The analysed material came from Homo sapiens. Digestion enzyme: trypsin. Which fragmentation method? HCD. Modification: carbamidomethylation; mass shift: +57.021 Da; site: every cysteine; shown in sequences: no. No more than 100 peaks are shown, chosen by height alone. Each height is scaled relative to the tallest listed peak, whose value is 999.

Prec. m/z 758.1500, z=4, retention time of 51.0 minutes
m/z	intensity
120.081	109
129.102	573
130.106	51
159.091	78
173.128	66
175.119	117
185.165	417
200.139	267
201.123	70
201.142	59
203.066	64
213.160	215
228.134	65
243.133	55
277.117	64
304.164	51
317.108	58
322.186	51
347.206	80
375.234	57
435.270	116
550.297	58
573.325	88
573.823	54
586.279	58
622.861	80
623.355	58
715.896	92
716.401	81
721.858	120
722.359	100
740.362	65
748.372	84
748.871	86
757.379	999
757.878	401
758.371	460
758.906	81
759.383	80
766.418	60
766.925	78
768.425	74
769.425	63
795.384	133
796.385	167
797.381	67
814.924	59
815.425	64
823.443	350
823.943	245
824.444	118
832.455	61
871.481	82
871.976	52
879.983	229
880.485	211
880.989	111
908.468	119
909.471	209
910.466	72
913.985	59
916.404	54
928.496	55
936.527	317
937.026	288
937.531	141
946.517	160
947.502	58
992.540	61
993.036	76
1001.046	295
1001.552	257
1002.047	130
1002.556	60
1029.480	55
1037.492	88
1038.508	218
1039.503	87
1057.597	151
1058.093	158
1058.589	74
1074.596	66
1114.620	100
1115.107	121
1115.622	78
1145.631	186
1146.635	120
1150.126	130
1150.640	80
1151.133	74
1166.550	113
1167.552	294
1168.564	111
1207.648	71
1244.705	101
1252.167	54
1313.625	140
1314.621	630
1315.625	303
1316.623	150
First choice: VLSN[+0.9840]NSDANLELINTWVAKNTNNKISR (prob. 0.50); alternatively VLSNN[+0.9840]SDANLELINTWVAKNTNNKISR (prob. 0.50)
Observed mass: 3028.571 Da
Interpreted peaks (first sequence): 185.165 = a2, 823.443 = y14(2+), 936.527 = y16(2+), 1001.046 = y17(2+), 937.026 = y16(2+)+i, 200.139 = internal AK, 1001.552 = y17(2+)+i, 823.943 = y14(2+)+i, 879.983 = y15(2+), 213.160 = b2, 880.485 = y15(2+)+i, 1145.631 = y10, 946.517 = y8, 1058.093 = y18(2+)+i, 1057.597 = y18(2+), 937.531 = y16(2+)+2i, 1150.126 = y20(2+), 1002.047 = y17(2+)+2i, 1146.635 = y10+i, 824.444 = y14(2+)+2i, 175.119 = y1, 880.989 = y15(2+)+2i, 1244.705 = y11, 1114.620 = y19(2+), 715.896 = y12(2+), 573.325 = y10(2+), 871.481 = y15-NH3(2+), 716.401 = y12(2+)+i, 622.861 = y11(2+), 159.091 = Imm-W, 766.925 = y13(2+)+i, 993.036 = y17-NH3(2+)+i, 1058.589 = y18(2+)+2i, 1207.648 = y21(2+), 201.123 = internal LS, 1074.596 = y9, 173.128 = internal LS-CO, 228.134 = internal NL, 815.425 = y14-NH3(2+)+i, 203.066 = internal SN[+0.9840], 832.455 = y7, 992.540 = y17-NH3(2+), 766.418 = y13(2+), 1002.556 = y17(2+)+3i, 814.924 = y14-NH3(2+), 201.142 = internal AK+i, 317.108 = internal SN[+0.9840]N, 375.234 = y3, 243.133 = internal LE, 928.496 = y8-H2O, 1029.480 = b10, 573.823 = y10(2+)+i, 916.404 = b9, 871.976 = y15-NH3(2+)+i